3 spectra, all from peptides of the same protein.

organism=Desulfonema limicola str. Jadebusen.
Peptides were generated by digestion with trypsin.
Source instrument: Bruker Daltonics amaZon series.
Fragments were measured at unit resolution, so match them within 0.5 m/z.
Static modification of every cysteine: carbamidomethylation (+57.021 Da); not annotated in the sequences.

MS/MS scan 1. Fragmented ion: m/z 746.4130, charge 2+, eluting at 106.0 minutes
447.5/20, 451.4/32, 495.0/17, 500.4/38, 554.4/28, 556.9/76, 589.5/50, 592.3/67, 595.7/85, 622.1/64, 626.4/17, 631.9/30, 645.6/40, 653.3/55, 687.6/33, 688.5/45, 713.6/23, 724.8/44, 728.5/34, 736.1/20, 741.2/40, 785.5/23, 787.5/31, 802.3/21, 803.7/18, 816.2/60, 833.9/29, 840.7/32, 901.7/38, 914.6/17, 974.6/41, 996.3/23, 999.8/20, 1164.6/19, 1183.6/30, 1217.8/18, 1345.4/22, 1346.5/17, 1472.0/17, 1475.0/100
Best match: TEFDVVLVAAGDKK (secure)
Interpreted peaks:
ion	m/z
b5	592.3
y6	589.5
y7	688.5
b9	974.6
y10 2+	500.4
y10	999.8
y4	447.5
b12	1217.8

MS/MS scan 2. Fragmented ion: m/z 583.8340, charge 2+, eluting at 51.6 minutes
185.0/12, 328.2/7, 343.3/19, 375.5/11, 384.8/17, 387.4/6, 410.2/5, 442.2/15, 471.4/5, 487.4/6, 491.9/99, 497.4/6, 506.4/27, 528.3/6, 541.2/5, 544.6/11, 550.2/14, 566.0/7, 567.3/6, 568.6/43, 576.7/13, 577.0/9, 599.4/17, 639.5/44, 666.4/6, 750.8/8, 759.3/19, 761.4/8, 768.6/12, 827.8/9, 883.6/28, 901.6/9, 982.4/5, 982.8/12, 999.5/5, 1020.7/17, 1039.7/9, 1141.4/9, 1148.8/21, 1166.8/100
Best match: ALVDEAPKPVK (secure)
Interpreted peaks:
ion	m/z
y9 2+	491.9
y6	639.5
y5	568.6
y8	883.6
y3	343.3
b10	1020.7
b6	599.4
y7 2+	384.8
y8 2+	442.2
y7	768.6
y9	982.8
b2	185.0
b5	528.3
y4	471.4

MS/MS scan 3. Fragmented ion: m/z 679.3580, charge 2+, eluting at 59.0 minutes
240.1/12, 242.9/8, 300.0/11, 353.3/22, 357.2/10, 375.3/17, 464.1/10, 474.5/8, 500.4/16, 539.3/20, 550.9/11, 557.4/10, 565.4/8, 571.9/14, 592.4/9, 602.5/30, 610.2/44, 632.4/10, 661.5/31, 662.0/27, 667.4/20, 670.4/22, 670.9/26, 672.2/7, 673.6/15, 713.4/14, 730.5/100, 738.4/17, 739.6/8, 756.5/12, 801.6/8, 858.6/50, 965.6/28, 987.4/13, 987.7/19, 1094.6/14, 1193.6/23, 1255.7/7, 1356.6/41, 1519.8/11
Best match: EQLEGAGAQVEVK (secure)
Interpreted peaks:
ion	m/z
y7	730.5
y9	858.6
y5	602.5
b10-H2O	965.6
b12-H2O	1193.6
p-H2O 2+	670.4
b3-H2O	353.3
b5-H2O	539.3
b7-H2O	667.4
y10	987.7
b8-H2O	738.4
y3	375.3
b4	500.4
y6	673.6
b11-H2O	1094.6
b2-H2O	240.1
b8	756.5
y11 2+	550.9
b5	557.4
y8	801.6
b8-H2O isotope	739.6
y4	474.5

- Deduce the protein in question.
  Large ribosomal subunit protein bL12 (rplL, A0A975B4V0).

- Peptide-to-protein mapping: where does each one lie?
  TEFDVVLVAAGDKK (57-70), ALVDEAPKPVK (90-100), EQLEGAGAQVEVK (113-125).

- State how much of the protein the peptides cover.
  covered=38; length=125 residues; coverage=30%